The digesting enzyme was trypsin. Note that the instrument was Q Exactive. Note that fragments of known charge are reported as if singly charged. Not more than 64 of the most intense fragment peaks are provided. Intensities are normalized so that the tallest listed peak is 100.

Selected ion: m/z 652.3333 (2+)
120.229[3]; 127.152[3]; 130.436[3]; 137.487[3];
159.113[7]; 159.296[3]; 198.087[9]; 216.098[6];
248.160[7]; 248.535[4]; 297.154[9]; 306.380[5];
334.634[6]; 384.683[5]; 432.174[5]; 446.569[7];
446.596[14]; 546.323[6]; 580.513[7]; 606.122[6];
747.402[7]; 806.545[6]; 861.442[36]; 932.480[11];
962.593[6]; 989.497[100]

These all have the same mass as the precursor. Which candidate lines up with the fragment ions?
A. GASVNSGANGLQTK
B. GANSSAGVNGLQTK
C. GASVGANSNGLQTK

C, sequence GASVGANSNGLQTK. Ion types: b and y; matched: 4 for A, 2 for B and 7 for C.

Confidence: very high
Matched peaks: 198.09 -> b3-18, 216.10 -> b3, 248.16 -> y2, 297.15 -> b4-18, 546.32 -> y5, 747.40 -> y7, 861.44 -> y8, 932.48 -> y9, 989.50 -> y10